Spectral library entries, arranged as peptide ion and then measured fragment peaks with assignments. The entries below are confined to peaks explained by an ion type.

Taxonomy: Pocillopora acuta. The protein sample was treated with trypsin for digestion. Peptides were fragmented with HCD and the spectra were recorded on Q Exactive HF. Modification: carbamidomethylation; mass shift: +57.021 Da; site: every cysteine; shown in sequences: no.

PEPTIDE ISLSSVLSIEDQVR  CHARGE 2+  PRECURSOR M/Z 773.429
- 173.128	19% a(2)
- 175.119	27% y(1)
- 183.113	12% b(2)-H2O
- 200.139	8% internal QV-CO
- 201.123	38% b(2)
- 228.134	12% internal QV
- 243.134	8% internal IE
- 270.145	14% internal SLS-H2O
- 288.156	9% internal SLS
- 296.196	21% b(3)-H2O
- 402.247	19% y(3)
- 517.274	13% y(4)
- 569.329	14% b(6)-H2O
- 587.341	6% b(6)
- 646.313	28% y(5)
- 759.396	33% y(6)
- 846.432	93% y(7)
- 959.516	100% y(8)
- 1058.586	26% y(9)
- 1145.618	33% y(10)
- 1232.647	39% y(11)
- 1345.727	8% y(12)
- 1432.768	7% y(13)
ID confidence: secure, 99%

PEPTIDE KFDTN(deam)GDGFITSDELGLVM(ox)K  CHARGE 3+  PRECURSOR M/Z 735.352
- 284.161	13% internal ITS-H2O
- 294.148	38% y(2)
- 302.172	13% internal ITS
- 393.216	27% y(3)
- 499.326	23% y(5)-CH4SO
- 563.323	55% y(5)
- 607.276	14% b(5)
- 805.453	18% y(7)
- 836.338	39% b(8)
- 856.477	19% y(8)-CH4SO
- 920.483	24% y(8)
- 943.512	22% y(9)-CH4SO
- 955.416	16% a(9)
- 966.380	13% b(9)-NH3
- 983.409	100% b(9)
- 1007.505	38% y(9)
- 1044.557	27% y(10)-CH4SO
- 1108.557	41% y(10)
ID confidence: probable, 95%

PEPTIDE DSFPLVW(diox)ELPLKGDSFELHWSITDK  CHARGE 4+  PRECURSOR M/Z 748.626
- 211.144	100% internal PL
- 215.139	20% internal IT
- 243.133	16% internal EL
- 262.139	13% y(2)
- 310.212	36% internal PLV
- 318.145	9% internal VW(diox)
- 332.124	37% b(3)-H2O
- 339.239	15% internal PLK
- 348.119	10% internal W(diox)E
- 363.187	24% y(3)
- 443.726	11% y(7)++
- 447.186	12% b(4)
- 476.273	9% y(4)
- 500.270	11% y(8)++
- 528.281	23% internal PLVW(diox)
- 563.304	40% y(5)
- 624.989	10% y(16)+++
- 625.328	20% y(16)+++ M+1
- 657.328	16% internal PLVW(diox)E
- 661.343	13% y(22)++++
- 661.593	23% y(22)++++ M+1
- 661.843	15% y(22)++++ M+2
- 767.861	13% y(13)++
- 770.409	12% internal PLVW(diox)EL
- 778.385	18% y(19)+++
- 811.409	16% y(20)+++
- 831.907	17% y(14)++
- 832.412	21% y(14)++ M+1
- 849.102	9% y(21)+++
- 881.461	20% y(22)+++
- 886.441	26% y(7)
- 888.461	9% y(15)++
- 936.980	53% y(16)++
- 993.517	20% y(17)++
- 999.521	16% y(8)
- 1049.042	12% y(18)-H2O++
- 1058.045	28% y(18)++
- 1158.565	9% y(19)-NH3++
- 1167.085	15% y(19)++
- 1167.582	24% y(19)++ M+1
- 1216.614	14% y(20)++
- 1362.676	9% y(11)
- 1534.717	16% y(13)
ID confidence: probable, 90%